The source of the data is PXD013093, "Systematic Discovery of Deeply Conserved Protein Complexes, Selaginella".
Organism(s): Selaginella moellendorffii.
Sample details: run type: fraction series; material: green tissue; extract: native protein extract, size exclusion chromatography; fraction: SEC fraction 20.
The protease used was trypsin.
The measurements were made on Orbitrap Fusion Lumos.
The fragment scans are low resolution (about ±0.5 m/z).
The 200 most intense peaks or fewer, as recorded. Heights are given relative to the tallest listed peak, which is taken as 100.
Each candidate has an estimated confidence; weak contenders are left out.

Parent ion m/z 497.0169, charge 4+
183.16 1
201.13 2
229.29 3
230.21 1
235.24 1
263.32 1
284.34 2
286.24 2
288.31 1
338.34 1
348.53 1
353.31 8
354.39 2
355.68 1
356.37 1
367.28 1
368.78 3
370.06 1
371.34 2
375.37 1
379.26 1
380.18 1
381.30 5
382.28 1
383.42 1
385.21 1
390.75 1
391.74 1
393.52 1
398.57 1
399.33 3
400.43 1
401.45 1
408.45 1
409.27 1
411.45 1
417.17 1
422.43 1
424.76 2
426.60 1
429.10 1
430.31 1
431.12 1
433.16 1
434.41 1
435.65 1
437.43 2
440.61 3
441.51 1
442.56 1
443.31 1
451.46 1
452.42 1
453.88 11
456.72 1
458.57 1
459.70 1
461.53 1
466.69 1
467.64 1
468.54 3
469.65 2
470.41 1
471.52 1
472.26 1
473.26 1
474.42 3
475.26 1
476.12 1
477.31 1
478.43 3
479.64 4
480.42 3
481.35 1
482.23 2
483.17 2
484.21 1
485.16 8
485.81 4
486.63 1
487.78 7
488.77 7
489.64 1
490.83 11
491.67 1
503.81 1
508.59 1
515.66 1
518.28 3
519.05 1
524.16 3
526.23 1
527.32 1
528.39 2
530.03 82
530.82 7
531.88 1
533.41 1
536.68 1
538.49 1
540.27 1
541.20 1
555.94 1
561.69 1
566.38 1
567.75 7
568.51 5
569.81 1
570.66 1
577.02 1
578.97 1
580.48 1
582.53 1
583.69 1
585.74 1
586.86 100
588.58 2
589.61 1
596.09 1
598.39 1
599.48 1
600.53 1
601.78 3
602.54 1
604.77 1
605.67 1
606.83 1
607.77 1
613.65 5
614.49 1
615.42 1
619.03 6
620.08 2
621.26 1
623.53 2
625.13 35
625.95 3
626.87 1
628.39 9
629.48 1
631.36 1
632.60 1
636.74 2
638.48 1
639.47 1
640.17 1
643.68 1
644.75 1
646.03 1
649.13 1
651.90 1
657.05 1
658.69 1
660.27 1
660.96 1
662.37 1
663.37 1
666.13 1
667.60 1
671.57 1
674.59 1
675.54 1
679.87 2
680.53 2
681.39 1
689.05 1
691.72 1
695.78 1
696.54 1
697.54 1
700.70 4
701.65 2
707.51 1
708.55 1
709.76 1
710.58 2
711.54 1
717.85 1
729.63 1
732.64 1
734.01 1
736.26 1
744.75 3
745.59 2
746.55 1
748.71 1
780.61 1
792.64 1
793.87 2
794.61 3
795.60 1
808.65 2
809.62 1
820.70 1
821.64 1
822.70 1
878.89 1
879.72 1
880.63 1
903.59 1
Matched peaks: 468.54 y(4), 453.88 y(12)+++, 744.75 y(13)++, 530.03 y(14)+++, 625.13 y(17)+++, 229.29 b(2), 399.33 b(4), 490.83 y(13)-H2O+++, 400.43 b(4) M+1
Peptide call: LDGLVESHPIEVEVGHVR, 0.98
Chemical formula: C87H141N25O28
Measured neutral mass: 1984.038 Da
Order taken from the database: G3-L4, S7-V14, G15-R18